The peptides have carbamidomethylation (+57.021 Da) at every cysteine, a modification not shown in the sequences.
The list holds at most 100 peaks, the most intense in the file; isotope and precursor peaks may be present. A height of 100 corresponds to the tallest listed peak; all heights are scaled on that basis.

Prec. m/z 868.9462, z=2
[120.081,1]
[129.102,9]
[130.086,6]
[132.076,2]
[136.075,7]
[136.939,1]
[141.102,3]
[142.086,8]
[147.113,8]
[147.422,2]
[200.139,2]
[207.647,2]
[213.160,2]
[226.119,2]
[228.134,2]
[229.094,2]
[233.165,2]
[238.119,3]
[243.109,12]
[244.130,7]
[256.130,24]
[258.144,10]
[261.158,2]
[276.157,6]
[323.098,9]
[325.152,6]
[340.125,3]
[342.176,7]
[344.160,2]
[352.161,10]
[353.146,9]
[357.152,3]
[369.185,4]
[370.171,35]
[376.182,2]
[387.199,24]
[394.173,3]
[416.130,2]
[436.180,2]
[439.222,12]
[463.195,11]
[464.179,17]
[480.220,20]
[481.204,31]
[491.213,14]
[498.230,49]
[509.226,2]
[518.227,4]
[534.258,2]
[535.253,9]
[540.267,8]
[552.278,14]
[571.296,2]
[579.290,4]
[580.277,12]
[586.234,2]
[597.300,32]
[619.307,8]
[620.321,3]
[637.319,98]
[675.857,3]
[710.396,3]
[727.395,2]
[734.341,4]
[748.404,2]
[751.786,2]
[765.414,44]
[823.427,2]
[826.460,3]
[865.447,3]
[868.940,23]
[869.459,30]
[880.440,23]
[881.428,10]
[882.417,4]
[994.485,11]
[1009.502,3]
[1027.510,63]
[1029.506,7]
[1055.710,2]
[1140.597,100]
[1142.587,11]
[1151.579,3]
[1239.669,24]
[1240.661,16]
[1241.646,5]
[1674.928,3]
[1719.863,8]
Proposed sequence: [Formyl]-LNNQVLFDKPTYEK
Certainty: 80%
Explained peaks:
y9: 1140.597
y5: 637.319
y8: 1027.510
b4: 498.230
y6: 765.414
b3: 370.171
b5: 597.300
b4-NH3: 481.204
b2: 256.130
y10: 1239.669
y7: 880.440
b4-H2O: 480.220
int. PTYE: 491.213
y3: 439.222
b5-NH3: 580.277
int. NQ: 243.109
y2-H2O: 258.144
b3-H2O: 352.161
y1-H2O: 129.102
b3-NH3: 353.146
y1: 147.113
y5-H2O: 619.307
b1: 142.086
y4: 540.267
a3: 342.176
int. DK: 244.130
immonium Y: 136.075
y1-NH3: 130.086
y2: 276.157
b5-H2O: 579.290
y11-NH3++: 675.857
b2-H2O: 238.119
int. NNQ: 357.152
y8-H2O: 1009.502
int. LF: 261.158
int. NN: 229.094
int. VL: 213.160
int. LF-CO: 233.165
a2: 228.134
immonium F: 120.081

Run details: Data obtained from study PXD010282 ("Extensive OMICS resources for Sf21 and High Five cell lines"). The study covers Spodoptera frugiperda and Trichoplusia ni. Sample conditions: strain: High Five; material: cells; extract: tryptic peptides, high pH reversed-phase prefractionated; method: MaxQuant Andromeda peak list, HCD FTMS. Enzyme: trypsin. Processing: isotope clusters collapsed and converted to charge 1; other peaks left as measured.